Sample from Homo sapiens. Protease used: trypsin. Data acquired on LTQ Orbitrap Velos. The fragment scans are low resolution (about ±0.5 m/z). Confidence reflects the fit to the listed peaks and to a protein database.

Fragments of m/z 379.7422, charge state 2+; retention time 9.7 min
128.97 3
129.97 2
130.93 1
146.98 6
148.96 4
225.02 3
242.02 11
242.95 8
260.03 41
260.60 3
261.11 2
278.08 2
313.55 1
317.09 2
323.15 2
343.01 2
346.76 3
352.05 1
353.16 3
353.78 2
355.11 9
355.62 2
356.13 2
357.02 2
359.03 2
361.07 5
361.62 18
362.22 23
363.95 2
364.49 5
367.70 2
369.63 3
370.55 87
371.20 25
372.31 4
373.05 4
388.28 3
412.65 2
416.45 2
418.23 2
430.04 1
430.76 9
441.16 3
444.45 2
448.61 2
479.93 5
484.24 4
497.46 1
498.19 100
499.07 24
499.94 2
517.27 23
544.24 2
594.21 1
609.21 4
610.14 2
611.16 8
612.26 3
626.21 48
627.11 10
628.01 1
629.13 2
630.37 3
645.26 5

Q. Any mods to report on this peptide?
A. No reportable modification.

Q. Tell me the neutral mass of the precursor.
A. The m/z less the proton mass (1.00728), all multiplied by 2, is 757.470 Da.

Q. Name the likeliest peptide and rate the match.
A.
#1 LQSGIIK (secure)

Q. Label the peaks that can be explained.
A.
y1-H2O: 128.97
y1: 146.98
b2-NH3: 225.02
b2: 242.02
y2: 260.03
y3-H2O: 355.11
precursor-H2O++: 370.55
y3: 373.05
y5: 517.27
y6: 645.26